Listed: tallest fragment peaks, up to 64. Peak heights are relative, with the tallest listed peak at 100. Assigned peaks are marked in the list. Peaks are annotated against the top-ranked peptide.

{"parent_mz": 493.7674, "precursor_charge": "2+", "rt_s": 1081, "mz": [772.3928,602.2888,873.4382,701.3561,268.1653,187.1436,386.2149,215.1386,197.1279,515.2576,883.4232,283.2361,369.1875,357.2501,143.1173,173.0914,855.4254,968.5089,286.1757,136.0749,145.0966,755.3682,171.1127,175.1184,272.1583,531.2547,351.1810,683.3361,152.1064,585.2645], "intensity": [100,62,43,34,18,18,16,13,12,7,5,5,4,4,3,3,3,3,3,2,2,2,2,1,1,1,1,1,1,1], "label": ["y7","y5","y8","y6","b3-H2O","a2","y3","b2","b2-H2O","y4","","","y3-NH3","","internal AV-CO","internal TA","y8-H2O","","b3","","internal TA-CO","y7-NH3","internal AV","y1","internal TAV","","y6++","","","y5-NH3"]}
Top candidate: ITAVSEPNR, 0.99
PTMs: none | Calculated mass: 985.5193 Da | Mass error: +1.0 ppm | Explained intensity: 94% | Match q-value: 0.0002 | Species: Drosophila melanogaster | Neutral mass: 985.520 Da | Stretches of unproven order: P7-N8

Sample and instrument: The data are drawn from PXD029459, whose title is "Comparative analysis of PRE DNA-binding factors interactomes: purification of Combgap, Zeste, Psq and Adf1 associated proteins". Species of origin: Drosophila melanogaster. Conditions of this sample: strain: S2 cells; material: nuclear extract; extract: immunoprecipitation eluate. Digestion enzyme: trypsin. Instrument: Orbitrap Fusion Lumos.